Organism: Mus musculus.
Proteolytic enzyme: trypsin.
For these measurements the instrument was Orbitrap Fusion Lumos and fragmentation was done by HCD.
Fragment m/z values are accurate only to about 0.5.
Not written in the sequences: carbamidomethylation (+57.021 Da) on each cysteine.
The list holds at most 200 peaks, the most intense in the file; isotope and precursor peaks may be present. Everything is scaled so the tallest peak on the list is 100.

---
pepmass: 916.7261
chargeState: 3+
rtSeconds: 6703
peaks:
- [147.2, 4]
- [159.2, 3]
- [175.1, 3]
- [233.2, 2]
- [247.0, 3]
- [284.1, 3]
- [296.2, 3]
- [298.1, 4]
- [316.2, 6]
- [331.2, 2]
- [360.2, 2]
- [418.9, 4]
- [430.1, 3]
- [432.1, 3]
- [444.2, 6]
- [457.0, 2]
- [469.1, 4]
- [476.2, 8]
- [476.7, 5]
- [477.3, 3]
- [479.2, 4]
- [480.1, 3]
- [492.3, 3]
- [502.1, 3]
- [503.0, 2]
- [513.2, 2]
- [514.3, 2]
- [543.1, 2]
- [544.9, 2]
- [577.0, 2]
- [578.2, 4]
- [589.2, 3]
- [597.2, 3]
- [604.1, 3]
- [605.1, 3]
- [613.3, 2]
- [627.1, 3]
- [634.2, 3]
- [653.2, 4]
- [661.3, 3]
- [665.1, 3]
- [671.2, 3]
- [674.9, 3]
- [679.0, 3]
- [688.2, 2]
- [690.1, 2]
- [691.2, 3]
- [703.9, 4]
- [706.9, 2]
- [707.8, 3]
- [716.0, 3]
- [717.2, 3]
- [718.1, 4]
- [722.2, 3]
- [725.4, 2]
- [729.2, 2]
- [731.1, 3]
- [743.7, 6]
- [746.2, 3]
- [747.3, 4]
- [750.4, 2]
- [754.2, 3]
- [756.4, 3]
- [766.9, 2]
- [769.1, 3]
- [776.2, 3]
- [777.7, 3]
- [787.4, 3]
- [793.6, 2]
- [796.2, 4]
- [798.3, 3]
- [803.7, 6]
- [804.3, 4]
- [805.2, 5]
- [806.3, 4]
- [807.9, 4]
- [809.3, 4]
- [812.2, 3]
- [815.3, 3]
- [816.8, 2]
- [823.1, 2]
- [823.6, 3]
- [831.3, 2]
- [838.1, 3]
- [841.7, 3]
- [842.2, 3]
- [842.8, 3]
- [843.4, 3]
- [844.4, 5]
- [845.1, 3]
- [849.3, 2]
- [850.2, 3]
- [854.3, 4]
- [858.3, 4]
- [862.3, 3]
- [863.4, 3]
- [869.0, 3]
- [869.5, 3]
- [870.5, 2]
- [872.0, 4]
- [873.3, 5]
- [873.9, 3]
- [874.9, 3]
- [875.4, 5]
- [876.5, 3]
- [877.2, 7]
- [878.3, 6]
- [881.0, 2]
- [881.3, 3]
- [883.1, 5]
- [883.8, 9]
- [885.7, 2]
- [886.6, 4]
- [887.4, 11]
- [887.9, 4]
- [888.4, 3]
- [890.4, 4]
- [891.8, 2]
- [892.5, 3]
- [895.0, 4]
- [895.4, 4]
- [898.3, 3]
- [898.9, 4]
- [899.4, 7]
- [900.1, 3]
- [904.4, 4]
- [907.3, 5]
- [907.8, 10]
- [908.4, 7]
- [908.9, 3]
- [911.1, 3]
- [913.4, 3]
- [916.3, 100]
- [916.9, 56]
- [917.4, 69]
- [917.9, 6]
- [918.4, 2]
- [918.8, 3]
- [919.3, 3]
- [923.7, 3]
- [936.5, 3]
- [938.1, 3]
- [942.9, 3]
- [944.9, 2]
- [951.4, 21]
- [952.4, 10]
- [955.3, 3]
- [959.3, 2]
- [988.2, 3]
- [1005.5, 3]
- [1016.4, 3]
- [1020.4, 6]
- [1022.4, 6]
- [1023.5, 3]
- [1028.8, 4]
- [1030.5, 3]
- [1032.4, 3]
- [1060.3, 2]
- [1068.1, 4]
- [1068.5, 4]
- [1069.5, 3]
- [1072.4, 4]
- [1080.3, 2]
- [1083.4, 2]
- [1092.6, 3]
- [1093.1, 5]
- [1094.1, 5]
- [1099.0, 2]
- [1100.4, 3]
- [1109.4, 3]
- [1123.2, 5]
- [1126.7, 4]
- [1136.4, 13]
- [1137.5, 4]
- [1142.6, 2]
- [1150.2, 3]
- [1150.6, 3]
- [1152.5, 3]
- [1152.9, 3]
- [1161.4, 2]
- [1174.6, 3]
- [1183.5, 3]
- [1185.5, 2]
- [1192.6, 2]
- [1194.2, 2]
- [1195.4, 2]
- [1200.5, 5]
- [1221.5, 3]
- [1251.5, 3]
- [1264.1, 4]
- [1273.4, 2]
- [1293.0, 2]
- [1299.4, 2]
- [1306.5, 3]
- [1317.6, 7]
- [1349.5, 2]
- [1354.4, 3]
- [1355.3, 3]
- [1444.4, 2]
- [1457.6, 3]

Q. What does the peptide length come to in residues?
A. Residues: 23.

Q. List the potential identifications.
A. DSLQCTCEEM[Oxidation]NDINAPYLVM[Oxidation]GQK
Certainty: 0.99

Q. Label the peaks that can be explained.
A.
147.2,y1
316.2,b3
444.2,b4
476.2,y8 2+
479.2,y4
578.2,y5
604.1,b5
691.2,y6
750.4,b12 2+
854.3,y7
899.4,b15 2+
951.4,y8
952.4,y8 iso1
1022.4,y9
1023.5,y9 iso1
1123.2,b9
1136.4,y10
1137.5,y10 iso1
1317.6,y22 2+

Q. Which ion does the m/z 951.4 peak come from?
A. The ion observed at m/z 951.4 is y8. It represents the last 8 residues (PYLVMGQK), charge 1+.